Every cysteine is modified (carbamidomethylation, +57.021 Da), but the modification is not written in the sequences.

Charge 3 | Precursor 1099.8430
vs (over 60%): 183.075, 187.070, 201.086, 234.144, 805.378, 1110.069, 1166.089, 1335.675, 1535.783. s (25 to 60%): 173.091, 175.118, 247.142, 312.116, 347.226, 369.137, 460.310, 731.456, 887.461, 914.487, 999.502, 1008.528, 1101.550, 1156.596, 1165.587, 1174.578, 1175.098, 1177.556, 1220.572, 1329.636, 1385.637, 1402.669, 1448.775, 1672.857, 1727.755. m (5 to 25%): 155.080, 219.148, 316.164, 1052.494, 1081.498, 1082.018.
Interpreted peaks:
m/z 234.144: y2
m/z 347.226: y3
m/z 460.310: y4
m/z 731.456: y7
m/z 1335.675: y15
m/z 1448.775: y16
m/z 1535.783: y17
m/z 1672.857: y18
m/z 201.086: b2
m/z 183.075: b2-18
m/z 312.116: b3-18
m/z 173.091: a2
Possible sequences:
  EAESCDCLQGFQISHSLGGGTGAGM[Oxidation]GTLLISK [good, 90%]
PTMs: oxidation on M25
Formula: C136H221N39O50S3
Calculated monoisotopic mass: 3296.5112 Da
Precursor mass error: -1.2 ppm
Bonds covered: 9 of 31
Stretches of unproven order: E1-A2, E3-S14, G18-M25, G26-L28, S31-K32

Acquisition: Enzymatic digestion was performed using trypsin. The instrument was Q Exactive.